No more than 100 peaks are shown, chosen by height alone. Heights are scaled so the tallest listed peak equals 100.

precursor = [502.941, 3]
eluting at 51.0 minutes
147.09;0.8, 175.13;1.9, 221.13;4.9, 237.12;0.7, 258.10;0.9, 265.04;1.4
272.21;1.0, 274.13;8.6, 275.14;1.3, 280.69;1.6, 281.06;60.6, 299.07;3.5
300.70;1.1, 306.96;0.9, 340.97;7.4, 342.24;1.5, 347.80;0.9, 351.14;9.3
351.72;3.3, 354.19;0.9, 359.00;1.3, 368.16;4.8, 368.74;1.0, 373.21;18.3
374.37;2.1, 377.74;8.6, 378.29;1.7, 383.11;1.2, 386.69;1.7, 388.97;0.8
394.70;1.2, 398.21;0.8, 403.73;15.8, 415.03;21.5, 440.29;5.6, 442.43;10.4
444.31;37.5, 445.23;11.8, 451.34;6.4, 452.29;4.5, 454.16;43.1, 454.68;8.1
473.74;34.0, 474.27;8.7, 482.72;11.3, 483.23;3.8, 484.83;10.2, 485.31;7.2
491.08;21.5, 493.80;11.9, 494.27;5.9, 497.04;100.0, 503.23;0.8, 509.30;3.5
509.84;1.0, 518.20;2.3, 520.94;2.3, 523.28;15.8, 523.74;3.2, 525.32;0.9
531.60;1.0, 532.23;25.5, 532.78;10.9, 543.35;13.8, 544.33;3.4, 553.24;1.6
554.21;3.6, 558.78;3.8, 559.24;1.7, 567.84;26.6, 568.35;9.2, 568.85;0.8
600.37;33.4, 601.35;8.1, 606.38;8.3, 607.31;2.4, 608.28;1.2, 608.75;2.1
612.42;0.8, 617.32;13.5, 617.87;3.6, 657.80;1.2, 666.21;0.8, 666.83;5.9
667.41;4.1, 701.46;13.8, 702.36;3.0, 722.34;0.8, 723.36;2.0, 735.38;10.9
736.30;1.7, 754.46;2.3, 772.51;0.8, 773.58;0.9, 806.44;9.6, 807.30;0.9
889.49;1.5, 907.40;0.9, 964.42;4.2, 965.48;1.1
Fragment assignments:
274.13 → y2
351.14 → y7^2+
373.21 → y3
374.37 → y3 13C
377.74 → y8-H2O^2+
403.73 → b5^2+
442.43 → y9-H2O^2+
444.31 → y4
445.23 → y4 13C
451.34 → y9^2+
454.16 → b6^2+
473.74 → b7-H2O^2+
482.72 → b7^2+
497.04 → precursor-H2O^3+
523.28 → b8-H2O^2+
532.23 → b8^2+
543.35 → y5
544.33 → y5 13C
558.78 → b9-H2O^2+
567.84 → b9^2+
600.37 → y6
601.35 → y6 13C
606.38 → b3
607.31 → b3 13C
617.32 → b10^2+
666.83 → b11^2+
701.46 → y7
702.36 → y7 13C
735.38 → b4
736.30 → b4 13C
754.46 → y8-H2O
806.44 → b5
807.30 → b5 13C
964.42 → b7
965.48 → b7 13C
Call: [+304.2071]-EGDEATGVAVVR - 99%
Matched intensity: 65%
Cleavages seen: 9 of 11
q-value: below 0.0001
Species: Streptomyces formicae
Measured neutral mass: 1505.801 Da

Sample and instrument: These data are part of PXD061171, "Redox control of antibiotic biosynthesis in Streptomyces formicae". Sample from Streptomyces formicae. Proteolysis: trypsin. Fragment spectra were generated by CID and measured on Orbitrap Eclipse. Fragments were measured at unit resolution, so match them within 0.5 m/z.